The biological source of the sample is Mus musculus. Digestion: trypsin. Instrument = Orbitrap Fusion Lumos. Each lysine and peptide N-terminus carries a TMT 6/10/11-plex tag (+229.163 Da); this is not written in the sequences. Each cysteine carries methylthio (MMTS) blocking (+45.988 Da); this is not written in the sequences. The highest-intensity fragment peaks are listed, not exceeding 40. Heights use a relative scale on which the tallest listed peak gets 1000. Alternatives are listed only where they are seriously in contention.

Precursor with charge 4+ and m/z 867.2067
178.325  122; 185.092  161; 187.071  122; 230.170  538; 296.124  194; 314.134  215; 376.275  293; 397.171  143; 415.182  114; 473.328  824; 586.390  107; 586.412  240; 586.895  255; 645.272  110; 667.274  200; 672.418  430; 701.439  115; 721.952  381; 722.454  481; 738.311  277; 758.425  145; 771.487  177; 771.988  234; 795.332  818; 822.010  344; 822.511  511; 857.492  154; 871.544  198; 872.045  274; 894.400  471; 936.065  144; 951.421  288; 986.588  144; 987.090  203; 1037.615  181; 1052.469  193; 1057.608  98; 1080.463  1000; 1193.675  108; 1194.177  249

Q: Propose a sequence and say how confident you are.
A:
  CSNSAGVGEPSETTEVTVVGDKLDIPK, confident, 99%

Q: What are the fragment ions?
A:
376.28,y(1) +K
473.33,y(2) +P
586.41,y(3) +I
701.44,y(4) +D
586.39,y(6)^2+ +KL
672.42,y(8)^2+ +GD
721.95,y(9)^2+ +V
771.49,y(10)^2+ +V
822.01,y(11)^2+ +T
871.54,y(12)^2+ +V
936.07,y(13)^2+ +E
986.59,y(14)^2+ +T
1193.68,y(18)^2+
667.27,b(4)
738.31,b(5) +A
795.33,b(6) +G
894.40,b(7) +V
951.42,b(8) +G
1080.46,b(9) +E
1052.47,a(9)
185.09,internal PS
187.07,internal GE
296.12,internal EPS-H2O
314.13,internal EPS
415.18,internal PSET
645.27,internal PSETTE
230.17,cleaved tag
722.45,y(9)^2+ isotope
771.99,y(10)^2+ isotope
822.51,y(11)^2+ isotope
872.05,y(12)^2+ isotope
987.09,y(14)^2+ isotope
1194.18,y(18)^2+ isotope

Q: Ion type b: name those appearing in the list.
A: b4, b5, b6, b7, b8 and b9.